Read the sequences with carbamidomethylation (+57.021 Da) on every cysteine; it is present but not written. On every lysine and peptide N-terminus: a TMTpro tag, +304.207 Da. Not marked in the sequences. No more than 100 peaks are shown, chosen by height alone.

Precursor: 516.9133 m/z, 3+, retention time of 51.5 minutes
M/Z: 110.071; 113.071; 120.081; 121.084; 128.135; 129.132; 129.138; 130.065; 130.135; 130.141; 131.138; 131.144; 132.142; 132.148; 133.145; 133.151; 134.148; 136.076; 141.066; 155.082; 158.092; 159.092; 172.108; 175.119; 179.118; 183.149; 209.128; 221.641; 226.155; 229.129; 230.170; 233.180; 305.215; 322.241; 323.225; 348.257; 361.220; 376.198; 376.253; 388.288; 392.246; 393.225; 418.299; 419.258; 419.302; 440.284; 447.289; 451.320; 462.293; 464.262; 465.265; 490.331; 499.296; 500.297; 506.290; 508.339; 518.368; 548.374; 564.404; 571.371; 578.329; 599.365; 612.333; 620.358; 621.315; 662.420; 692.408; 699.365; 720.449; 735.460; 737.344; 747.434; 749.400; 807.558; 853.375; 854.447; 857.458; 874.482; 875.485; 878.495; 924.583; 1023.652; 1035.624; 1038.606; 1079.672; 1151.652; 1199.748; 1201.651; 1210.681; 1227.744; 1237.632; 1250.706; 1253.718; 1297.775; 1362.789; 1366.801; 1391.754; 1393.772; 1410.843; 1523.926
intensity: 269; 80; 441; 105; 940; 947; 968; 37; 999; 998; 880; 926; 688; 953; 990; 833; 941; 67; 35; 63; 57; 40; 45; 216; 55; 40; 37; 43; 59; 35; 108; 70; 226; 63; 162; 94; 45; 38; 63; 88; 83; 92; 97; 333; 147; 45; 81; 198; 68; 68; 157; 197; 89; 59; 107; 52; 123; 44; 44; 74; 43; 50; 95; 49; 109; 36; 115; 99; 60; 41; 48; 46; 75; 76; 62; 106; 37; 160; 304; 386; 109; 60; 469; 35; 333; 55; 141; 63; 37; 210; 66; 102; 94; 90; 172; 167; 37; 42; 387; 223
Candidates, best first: {"SNDDDSFAFAR": "90%"}
Mods: only the fixed ones
Calculated mass: 1547.7177 Da
Precursor error: +0.2 ppm
Explained intensity: 61%
Cleavages seen: 6 of 10
From protein: Cystathionine beta-synthase (Cbs, P32232)
Measured neutral mass: 1547.718 Da
Fragment assignments: 120.081 imm(F) | 121.084 imm(F) isotope | 128.135 tag reporter | 129.132 tag reporter | 129.138 tag reporter | 130.135 tag reporter | 130.141 tag reporter | 131.138 tag reporter | 131.144 tag reporter | 132.142 tag reporter | 132.148 tag reporter | 133.145 tag reporter | 133.151 tag reporter | 134.148 tag reporter | 158.092 y(1)-NH3 | 175.119 y(1) | 229.129 y(2)-NH3 | 305.215 tag ion | 376.198 y(3)-NH3 | 392.246 b(1) | 393.225 y(3) | 464.262 y(4) | 506.290 b(2) | 621.315 b(3)

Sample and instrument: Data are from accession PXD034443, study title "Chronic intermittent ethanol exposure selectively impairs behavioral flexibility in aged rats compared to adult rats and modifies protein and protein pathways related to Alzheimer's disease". In terms of species, the sample is from Rattus norvegicus. Recorded for this sample: material: hippocampus; time: aged (70 weeks old at start); tmt mix: ethanol gavage and water gavage rats; fraction: 13. Protein digestion was performed with trypsin. MS instrument: Q Exactive HF.